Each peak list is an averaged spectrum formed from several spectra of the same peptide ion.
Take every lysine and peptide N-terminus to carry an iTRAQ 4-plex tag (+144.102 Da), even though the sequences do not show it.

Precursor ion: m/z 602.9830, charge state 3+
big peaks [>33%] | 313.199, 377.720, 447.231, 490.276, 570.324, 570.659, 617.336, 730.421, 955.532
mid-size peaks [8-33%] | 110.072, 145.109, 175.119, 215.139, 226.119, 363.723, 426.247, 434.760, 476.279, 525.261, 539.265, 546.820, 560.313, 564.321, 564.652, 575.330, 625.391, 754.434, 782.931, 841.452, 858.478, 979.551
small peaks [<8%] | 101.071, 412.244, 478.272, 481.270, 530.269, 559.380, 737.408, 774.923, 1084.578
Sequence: QRLT[Phospho]EPQLGLGSQR
Confidence in the match: 0.99
Other candidates: none close
Calculated mass: 1805.9271 Da; Intensity explained: 83%; Organism: Mus musculus; Residues whose order the peaks leave open: Q1-R2, L3-T4, G11-Q13
Fragment matches: 617.336 -> y6; 377.720 -> b5-H3PO4^2+; 313.199 -> b4-H3PO4^2+; 570.659 -> prec-H3PO4^3+ isotope; 730.421 -> y7; 490.276 -> b7-H3PO4^2+; 570.324 -> prec-H3PO4^3+; 955.532 -> y9; 447.231 -> y4; 426.247 -> b6-H3PO4^2+; 754.434 -> b5-H3PO4; 625.391 -> b4-H3PO4; 175.119 -> y1; 226.119 -> internal PQ; 539.265 -> b7^2+; 560.313 -> y5; 215.139 -> b2^2+; 575.330 -> b9-H3PO4^2+; 841.452 -> y8-NH3; 858.478 -> y8; 546.820 -> b8-H3PO4^2+; 979.551 -> b7-H3PO4; 145.109 -> whole tag; 1084.578 -> y10; 412.244 -> b2-NH3; 478.272 -> y9^2+; 101.071 -> immonium Q

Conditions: The sample was sourced from Mus musculus. Fragmentation was carried out by HCD.